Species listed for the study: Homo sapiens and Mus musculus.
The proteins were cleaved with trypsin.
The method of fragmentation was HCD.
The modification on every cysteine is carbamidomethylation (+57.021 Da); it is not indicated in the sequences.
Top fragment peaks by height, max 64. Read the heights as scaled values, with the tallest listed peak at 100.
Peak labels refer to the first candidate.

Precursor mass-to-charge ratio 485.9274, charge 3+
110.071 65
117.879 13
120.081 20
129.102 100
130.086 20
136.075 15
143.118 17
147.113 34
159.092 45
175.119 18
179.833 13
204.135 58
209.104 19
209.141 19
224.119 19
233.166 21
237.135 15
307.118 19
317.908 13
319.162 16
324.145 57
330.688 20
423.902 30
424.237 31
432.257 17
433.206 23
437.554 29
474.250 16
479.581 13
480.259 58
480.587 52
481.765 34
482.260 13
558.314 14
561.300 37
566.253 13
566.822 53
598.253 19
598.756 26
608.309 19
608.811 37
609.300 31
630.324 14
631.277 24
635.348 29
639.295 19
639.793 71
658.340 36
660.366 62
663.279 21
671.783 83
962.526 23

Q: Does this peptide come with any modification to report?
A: Nope.

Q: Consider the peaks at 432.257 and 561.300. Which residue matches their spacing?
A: Gap: 129.043 | Match: glutamate (E) | Residue mass: 129.043

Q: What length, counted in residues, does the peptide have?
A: It has 12 residues.

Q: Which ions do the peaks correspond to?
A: 147.11 [y1 +K] | 432.26 [y3 +ER] | 561.30 [y4 +E] | 660.37 [y5 +V] | 330.69 [y5 2+] | 962.53 [y8 +SSK] | 481.77 [y8 2+] | 566.82 [y10 2+ +AV] | 635.35 [y11 2+ +H] | 423.90 [y11 3+] | 324.15 [b2 +WH] | 129.10 [y1-H2O] | 130.09 [y1-NH3] | 480.26 [p-NH3 3+] | 110.07 [Imm-H] | 159.09 [Imm-W] | 424.24 [y11 3+ M+1]

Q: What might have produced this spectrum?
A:
#1 WHAVSSKVEERK - 99%